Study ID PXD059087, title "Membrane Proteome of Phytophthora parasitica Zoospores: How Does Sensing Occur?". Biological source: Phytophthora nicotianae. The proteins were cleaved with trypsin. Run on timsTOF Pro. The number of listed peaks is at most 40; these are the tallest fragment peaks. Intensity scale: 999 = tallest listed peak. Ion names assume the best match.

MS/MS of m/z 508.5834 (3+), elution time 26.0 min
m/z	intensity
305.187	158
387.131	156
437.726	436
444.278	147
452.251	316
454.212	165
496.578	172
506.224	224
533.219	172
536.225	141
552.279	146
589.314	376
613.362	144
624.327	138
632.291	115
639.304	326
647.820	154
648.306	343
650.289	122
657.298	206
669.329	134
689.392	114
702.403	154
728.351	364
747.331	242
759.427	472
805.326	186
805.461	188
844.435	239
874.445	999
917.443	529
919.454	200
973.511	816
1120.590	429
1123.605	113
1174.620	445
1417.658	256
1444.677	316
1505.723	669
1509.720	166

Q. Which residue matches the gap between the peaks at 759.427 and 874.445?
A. The gap is 115.018, which matches aspartate (D), residue mass 115.027.

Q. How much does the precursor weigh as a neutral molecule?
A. Evaluating 3 × (m/z − 1.00728) gives 1522.728 Da.

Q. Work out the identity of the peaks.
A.
305.187  y3 +SAK
452.251  y4 +F
589.314  y5 +H
702.403  y6 +L
759.427  y7 +G
874.445  y8 +D
437.726  y8²⁺
973.511  y9 +V
1120.590  y10 +F
647.820  y11²⁺ +C[Propionamide]
650.289  b5
552.279  y10-NH3²⁺
639.304  y11-NH3²⁺
387.131  b3-NH3
533.219  b4-H2O
632.291  b5-H2O
747.331  b6-H2O
805.326  b7-NH3

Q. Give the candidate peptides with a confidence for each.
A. QTC[Propionamide]FVDGLHFSAK
Posterior probability: 0.90
Could also be: none found

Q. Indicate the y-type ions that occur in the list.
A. y3, y4, y5, y6, y7, y8, y9, y10 and y11.

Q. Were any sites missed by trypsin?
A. No.

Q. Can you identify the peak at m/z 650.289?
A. m/z 650.289 represents b5, namely the first 5 residues (QTCFV), charge 1+.

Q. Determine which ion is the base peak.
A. m/z 874.445 is due to y8, that is, the last 8 residues (DGLHFSAK), charge 1+.